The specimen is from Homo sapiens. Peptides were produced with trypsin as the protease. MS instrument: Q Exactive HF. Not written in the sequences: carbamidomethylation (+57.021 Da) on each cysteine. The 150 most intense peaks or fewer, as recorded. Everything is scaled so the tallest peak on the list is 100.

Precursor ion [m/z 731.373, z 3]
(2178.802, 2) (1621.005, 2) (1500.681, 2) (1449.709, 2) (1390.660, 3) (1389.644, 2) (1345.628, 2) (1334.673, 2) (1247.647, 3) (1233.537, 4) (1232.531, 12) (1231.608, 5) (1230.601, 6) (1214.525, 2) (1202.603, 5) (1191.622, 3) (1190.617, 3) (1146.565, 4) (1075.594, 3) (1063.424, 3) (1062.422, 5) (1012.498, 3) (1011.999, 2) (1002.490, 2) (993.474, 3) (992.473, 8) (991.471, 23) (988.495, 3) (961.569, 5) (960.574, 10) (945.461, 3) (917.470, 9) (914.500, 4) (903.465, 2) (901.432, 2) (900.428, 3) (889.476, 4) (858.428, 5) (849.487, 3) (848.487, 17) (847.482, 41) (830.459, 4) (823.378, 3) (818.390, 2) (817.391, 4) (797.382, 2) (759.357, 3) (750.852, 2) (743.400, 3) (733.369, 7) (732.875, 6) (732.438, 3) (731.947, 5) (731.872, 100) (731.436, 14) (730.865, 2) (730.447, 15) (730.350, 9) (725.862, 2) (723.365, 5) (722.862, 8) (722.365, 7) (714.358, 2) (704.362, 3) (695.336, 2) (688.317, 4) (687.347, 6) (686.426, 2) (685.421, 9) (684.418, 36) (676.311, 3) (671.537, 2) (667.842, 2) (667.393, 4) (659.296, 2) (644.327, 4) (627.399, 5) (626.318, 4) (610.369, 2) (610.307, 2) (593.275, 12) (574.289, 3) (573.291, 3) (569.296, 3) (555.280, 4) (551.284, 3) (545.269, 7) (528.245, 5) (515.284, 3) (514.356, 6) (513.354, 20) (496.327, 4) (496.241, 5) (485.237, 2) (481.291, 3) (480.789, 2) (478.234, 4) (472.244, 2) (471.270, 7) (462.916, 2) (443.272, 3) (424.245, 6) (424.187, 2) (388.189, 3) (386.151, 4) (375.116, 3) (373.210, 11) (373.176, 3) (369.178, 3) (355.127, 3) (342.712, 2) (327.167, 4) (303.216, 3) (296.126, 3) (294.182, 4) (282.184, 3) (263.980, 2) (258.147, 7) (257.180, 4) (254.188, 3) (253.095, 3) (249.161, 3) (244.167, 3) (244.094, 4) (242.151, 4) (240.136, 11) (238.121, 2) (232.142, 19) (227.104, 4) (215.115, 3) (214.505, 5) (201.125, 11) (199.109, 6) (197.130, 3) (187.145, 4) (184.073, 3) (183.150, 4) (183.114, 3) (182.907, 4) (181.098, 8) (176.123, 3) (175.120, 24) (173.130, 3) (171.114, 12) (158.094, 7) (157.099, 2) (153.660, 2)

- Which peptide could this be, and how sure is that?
  AVSEKEVDSGN[+0.9840]DIYGNPIKR
P(correct): 98%
Other candidates: none found

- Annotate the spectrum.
  * 158.09 = y1-17
* 171.11 = b2
* 175.12 = y1
* 176.12 = y1 isotope
* 240.14 = b3-18
* 257.18 = y4^2
* 258.15 = b3
* 303.22 = y2
* 342.71 = y6^2
* 369.18 = b4-18
* 375.12 = internal DSGN[+0.9840]
* 424.25 = y7^2
* 472.24 = internal KEVD
* 480.79 = y8^2
* 496.33 = y4-17
* 513.35 = y4
* 514.36 = y4 isotope
* 515.28 = b5
* 610.37 = y5-17
* 626.32 = b6-18
* 627.40 = y5
* 644.33 = b6
* 667.39 = y6-17
* 667.84 = y12^2
* 684.42 = y6
* 685.42 = y6 isotope
* 686.43 = y6 2nd isotope
* 743.40 = b7
* 830.46 = y7-17
* 847.48 = y7
* 848.49 = y7 isotope
* 849.49 = y7 2nd isotope
* 858.43 = b8
* 903.47 = y16^2
* 945.46 = b9
* 960.57 = y8
* 961.57 = y8 isotope
* 1002.49 = b10
* 1075.59 = y9
* 1190.62 = y10
* 1191.62 = y10 isotope
* 1214.53 = b12-18
* 1232.53 = b12
* 1233.54 = b12 isotope
* 1247.65 = y11
* 1334.67 = y12
* 1345.63 = b13
* 1449.71 = y13